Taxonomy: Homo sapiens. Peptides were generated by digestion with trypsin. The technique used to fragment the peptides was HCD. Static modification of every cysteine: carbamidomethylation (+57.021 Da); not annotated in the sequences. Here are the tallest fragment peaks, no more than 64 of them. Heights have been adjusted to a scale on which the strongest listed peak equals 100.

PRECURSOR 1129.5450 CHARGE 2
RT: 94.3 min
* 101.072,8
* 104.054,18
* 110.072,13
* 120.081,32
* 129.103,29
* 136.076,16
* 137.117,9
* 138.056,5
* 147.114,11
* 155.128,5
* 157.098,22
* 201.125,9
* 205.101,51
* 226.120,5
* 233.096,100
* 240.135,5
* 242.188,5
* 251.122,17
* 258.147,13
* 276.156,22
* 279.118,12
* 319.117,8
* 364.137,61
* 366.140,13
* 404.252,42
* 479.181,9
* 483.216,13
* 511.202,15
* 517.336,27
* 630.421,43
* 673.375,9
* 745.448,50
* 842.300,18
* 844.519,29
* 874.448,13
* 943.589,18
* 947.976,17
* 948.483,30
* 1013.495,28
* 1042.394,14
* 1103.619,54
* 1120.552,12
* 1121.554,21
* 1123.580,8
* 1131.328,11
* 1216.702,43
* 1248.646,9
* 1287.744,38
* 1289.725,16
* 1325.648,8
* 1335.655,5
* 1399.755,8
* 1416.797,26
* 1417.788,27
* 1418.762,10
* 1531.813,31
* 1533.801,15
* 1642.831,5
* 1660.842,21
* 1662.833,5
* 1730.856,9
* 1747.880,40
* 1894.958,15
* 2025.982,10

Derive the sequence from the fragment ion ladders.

The precursor has m/z 1129.5450 and charge 2+, which gives a neutral mass of 2257.075 Da.

y-ion series, C-terminus onward, starting at 19.018 (water plus a proton):
y1 147.114: +128.096 = K
y2 276.156: +129.042 = E
y3 404.252: +128.096 = K
y4 517.336: +113.084 = L/I
y5 630.421: +113.085 = L/I
y6 745.448: +115.027 = D
y7 844.519: +99.071 = V
y8 943.589: +99.070 = V
y9 1103.619: +160.030 = C(+57.02)
y10 1216.702: +113.083 = L/I
y11 1287.744: +71.042 = A
y12 1416.797: +129.053 = E
y13 1531.813: +115.016 = D
y14 1660.842: +129.029 = E
y15 1747.880: +87.038 = S
y16 1894.958: +147.078 = F
y17 2025.982: +131.024 = M
From the last y ion to the intact peptide (MH+): 232.10 = a gap that may be M + T (this step gives no order)

In the b series, reading runs from the N-terminus and begins at a proton (1.007):
b2 233.096: +232.089 = a gap that may be M + T (this step gives no order)
b3 364.137: +131.041 = M
b4 511.202: +147.065 = F
b ion 842.300: +331.098 = residues left unassigned
b ion 1042.394: +200.094 = a gap that may be A + E (this step gives no order)

Together the steps give (232.089 Da)MFSEDEALCVVDLLKEK, with each open stretch written as its mass. L is written for L/I.

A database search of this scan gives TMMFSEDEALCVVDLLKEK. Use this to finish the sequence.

Gap 232.089 -> TM (232.088)
Whole peptide: calculated 2257.068 Da, measured 2257.075.

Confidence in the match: secure, 99%
Ions assigned:
104.054: immonium M
120.081: immonium F
129.103: y1-H2O
147.114: y1
205.101: a2
233.096: b2
242.188: internal-LK
251.122: internal-MF-CO
258.147: y2-H2O
276.156: y2
279.118: internal-MF
364.137: b3
404.252: y3
479.181: internal-FSED
511.202: b4
517.336: y4
630.421: y5
745.448: y6
842.300: b7
844.519: y7
874.448: y15 2+
943.589: y8
947.976: y16 2+
948.483: y16 2+ iso1
1013.495: y17 2+
1042.394: b9
1103.619: y9
1120.552: parent-H2O 2+
1216.702: y10
1287.744: y11
1399.755: y12-NH3
1416.797: y12
1417.788: y12 iso1
1531.813: y13
1642.831: y14-H2O
1660.842: y14
1730.856: y15-NH3
1747.880: y15
1894.958: y16
2025.982: y17